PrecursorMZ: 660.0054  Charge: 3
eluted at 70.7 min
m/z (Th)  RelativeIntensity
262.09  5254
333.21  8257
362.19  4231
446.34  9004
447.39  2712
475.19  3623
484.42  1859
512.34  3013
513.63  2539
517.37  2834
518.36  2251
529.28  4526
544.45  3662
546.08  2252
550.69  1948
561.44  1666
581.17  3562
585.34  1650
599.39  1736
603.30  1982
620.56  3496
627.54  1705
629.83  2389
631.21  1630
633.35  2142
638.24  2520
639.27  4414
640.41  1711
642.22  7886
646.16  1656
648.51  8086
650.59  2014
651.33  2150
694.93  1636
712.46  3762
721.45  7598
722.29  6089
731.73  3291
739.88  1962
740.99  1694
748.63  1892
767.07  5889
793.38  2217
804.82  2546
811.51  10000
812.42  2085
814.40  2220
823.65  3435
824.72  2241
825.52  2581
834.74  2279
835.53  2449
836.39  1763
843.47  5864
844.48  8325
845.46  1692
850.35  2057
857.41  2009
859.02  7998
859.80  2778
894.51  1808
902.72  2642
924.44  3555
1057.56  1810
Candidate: EEAPATLVTESEGFALASR (very high)
Mods: none
Precursor error: +12.8 ppm
Intensity explained: 40%
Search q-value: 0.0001
Neutral mass: 1976.994 Da
Order not fixed by the main ion series: E1-T6, T9-E12, G13-F14
Peak labels: 262.09 y2, 333.21 y3, 446.34 y4, 517.37 y5, 721.45 y7, 599.39 b6, 712.46 b7, 811.51 b8, 731.73 b14²⁺, 767.07 b15²⁺, 823.65 b16²⁺, 859.02 b17²⁺, 902.72 b18²⁺, 894.51 b9-H2O, 512.34 b10-H2O²⁺, 620.56 b12-H2O²⁺, 814.40 b16-H2O²⁺, 447.39 y4+i, 812.42 b8+i

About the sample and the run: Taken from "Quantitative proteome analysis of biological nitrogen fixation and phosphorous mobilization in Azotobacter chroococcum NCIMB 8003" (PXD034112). Cells washed in phosphate buffer, sonicated, proteins precipitated with 2D Clean-Up kit, resuspended in urea buffer; label-free LC-MS/MS on Orbitrap Fusion. Peptides were produced with trypsin as the protease. The measurements used Orbitrap Fusion as the mass spectrometer and CID for fragmentation. Fragment masses are of low resolution, good to about 0.5 m/z.